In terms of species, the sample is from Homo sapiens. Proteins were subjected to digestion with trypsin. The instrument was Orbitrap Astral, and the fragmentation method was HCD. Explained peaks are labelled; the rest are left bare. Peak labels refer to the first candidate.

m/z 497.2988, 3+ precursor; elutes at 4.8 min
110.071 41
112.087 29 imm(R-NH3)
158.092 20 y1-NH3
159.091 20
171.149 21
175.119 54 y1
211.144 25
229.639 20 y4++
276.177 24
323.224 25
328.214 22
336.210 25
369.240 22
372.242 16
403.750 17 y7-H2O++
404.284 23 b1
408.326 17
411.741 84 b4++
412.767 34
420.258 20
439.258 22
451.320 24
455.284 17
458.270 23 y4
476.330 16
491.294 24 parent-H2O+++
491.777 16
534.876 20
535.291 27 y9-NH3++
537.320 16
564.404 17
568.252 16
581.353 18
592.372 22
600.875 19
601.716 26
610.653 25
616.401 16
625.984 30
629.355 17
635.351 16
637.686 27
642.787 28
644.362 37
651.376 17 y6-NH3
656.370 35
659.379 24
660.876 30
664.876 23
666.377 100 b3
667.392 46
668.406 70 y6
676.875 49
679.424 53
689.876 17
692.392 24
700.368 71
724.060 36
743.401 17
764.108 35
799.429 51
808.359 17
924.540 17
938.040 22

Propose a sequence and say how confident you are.
(tmtpro)-VFDRPLPVSR, fairly high

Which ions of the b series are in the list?
b1, b3 and b4.

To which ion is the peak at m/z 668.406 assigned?
The ion y6 gives the peak at m/z 668.406; it corresponds to the last 6 residues (PLPVSR), charge 1+.

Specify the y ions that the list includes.
y1, y4 and y6.

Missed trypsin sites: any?
Count: 0.